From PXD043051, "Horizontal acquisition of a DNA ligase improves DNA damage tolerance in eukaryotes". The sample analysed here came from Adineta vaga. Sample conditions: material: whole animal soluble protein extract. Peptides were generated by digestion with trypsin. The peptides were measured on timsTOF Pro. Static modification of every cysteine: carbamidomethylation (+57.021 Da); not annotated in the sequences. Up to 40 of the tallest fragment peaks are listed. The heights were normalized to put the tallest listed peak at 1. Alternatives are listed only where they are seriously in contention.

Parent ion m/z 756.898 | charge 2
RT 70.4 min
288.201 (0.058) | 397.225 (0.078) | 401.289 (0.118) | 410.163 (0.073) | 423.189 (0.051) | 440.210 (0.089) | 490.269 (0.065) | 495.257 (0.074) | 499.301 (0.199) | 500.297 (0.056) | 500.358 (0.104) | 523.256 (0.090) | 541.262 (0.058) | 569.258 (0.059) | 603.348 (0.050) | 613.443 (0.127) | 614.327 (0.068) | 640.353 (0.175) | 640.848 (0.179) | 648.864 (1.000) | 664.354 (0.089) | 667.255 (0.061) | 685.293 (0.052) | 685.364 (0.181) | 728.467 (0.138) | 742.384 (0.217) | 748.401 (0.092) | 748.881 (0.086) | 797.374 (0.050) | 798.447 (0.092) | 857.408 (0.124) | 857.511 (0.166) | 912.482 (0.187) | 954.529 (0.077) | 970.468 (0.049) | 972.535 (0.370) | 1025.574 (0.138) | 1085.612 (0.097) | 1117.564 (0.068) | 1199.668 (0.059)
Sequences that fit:
1. ESPNIDEDLVLIR (prob. 0.99)
Explained intensity: 54%
Bond coverage: 10 of 12
Residues whose order the peaks leave open: E1-S2, I12-R13
Annotation: 288.201 is y2+, 401.289 is y3+, 410.163 is b4-H2O+, 500.358 is y4+, 523.256 is b5-H2O+, 541.262 is b5+, 569.258 is PNIDE internal, 613.443 is y5+, 640.353 is y11-NH3++, 648.864 is y11++, 728.467 is y6+, 857.511 is y7+, 954.529 is y8-H2O+, 972.535 is y8+, 1085.612 is y9+, 1199.668 is y10+
Looks chimeric with: WPLFIDPQGQANK (2+), giving 397.225 is b3+, 742.384 is y7+, 857.408 is y8+, 1117.564 is y10+